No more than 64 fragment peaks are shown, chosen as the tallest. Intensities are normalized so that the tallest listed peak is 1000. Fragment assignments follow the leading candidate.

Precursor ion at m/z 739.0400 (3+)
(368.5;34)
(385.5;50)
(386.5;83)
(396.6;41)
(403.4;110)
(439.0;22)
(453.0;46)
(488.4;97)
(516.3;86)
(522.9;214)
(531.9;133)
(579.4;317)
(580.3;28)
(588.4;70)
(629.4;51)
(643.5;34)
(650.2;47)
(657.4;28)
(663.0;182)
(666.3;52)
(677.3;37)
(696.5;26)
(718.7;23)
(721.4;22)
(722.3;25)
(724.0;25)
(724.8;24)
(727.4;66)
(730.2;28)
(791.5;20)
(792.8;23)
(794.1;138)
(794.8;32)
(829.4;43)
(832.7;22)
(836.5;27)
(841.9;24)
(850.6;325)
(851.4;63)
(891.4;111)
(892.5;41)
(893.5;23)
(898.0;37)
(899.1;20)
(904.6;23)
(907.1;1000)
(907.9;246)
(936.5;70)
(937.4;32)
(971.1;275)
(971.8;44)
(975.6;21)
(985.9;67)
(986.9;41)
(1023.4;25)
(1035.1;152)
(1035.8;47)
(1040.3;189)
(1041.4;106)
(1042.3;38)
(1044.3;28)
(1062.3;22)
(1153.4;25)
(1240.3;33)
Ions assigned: b9 2+ at 488.4 | y4 at 516.3 | b10-H2O 2+ at 522.9 | b10 2+ at 531.9 | b11-H2O 2+ at 579.4 | b11 2+ at 588.4 | y5 at 629.4 | b12 2+ at 663.0 | b7 at 791.5 | b14 2+ at 794.1 | b15 2+ at 850.6 | y7 at 891.4 | y7 iso1 at 892.5 | b16 2+ at 907.1 | b17 2+ at 971.1 | b9 at 975.6 | b18 2+ at 1035.1 | y8 at 1040.3 | y8 iso1 at 1041.4
Sequence: RPAHVDDIASIC[Methylthio]FDLLQQK
Confidence in the match: near certain, 99%
Chemical formula: C96H155N27O29S2
Precursor error: +2.5 ppm
Matched intensity: 65%
Bonds covered: 10 of 18
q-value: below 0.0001
Taxon: Bemisia tabaci
Observed mass: 2214.098 Da
Residues the ladder does not order: R1-D7, I8-A9, F13-D14

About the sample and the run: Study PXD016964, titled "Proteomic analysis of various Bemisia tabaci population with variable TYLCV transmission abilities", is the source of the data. Species of origin: Bemisia tabaci. Sample conditions: material: whole adult insects; medium: cotton seedlings. Protein digestion was performed with trypsin. For these measurements the instrument was LTQ Orbitrap Velos. Expect fragment mass errors of up to 0.5 m/z.